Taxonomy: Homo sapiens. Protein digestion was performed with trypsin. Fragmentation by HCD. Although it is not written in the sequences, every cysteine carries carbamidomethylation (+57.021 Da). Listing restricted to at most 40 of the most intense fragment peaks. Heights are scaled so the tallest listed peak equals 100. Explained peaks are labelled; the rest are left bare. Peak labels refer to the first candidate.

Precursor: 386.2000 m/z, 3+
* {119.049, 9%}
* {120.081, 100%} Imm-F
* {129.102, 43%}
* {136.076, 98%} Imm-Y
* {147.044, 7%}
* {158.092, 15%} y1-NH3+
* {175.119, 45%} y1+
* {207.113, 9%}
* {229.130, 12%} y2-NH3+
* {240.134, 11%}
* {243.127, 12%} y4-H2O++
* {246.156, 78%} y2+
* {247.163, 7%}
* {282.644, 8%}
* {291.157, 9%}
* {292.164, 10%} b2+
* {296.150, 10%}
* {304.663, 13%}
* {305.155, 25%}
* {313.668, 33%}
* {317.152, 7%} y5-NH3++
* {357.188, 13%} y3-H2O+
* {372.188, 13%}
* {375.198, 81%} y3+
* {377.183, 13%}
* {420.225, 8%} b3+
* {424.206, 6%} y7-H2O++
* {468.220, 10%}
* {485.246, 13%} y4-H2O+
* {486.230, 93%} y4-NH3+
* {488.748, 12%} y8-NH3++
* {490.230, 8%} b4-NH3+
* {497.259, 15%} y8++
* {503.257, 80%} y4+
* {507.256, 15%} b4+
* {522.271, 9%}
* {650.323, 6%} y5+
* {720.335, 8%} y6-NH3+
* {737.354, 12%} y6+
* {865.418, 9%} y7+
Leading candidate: YKQSFQEAR (prob. 0.90)
Modified residues: none; Calculated mass: 1155.5673 Da; Mass error: +9.4 ppm; Matched intensity: 77%; Protein: Nuclear distribution protein nudE-like 1 (NDEL1, Q9GZM8); Position in protein: 26-34; Species: Homo sapiens; Observed mass: 1155.578 Da